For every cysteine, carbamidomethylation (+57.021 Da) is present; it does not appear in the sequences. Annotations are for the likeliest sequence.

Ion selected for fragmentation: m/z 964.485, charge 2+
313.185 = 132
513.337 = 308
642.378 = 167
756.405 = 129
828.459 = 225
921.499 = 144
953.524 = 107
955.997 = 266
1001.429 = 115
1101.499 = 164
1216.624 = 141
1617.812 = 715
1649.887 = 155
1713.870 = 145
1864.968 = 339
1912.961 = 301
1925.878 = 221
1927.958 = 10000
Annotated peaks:
- y5, 513.337
- y6 +E, 642.378
- y7 +W, 828.459
- y15, 1713.870
- b9, 1001.429
- p, 1927.958
Proposed sequence: DVTHSTM(+15.99)NVVWEPVLGK (probable, 90%)
Mods: oxidation on M7 | Calculated mass: 1926.9509 Da | Matched intensity: 80% | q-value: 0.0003 | From protein: Collagen alpha-1(XII) chain (Col12a1, Q60847) | Protein positions: 1576-1592 | Observed mass: 1926.955 Da

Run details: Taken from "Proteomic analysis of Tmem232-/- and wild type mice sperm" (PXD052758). The sample comes from Mus musculus. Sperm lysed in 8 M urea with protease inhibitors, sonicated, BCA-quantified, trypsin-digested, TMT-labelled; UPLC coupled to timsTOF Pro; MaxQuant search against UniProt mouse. Conditions of this sample: material: sperm from caudal epididymis; time: 8 weeks old; multiplexed genotypes: Tmem232 knockout and wild type. Peptides were produced with trypsin as the protease. Analysis was carried out on timsTOF Pro. Note that fragments of known charge are reported as if singly charged.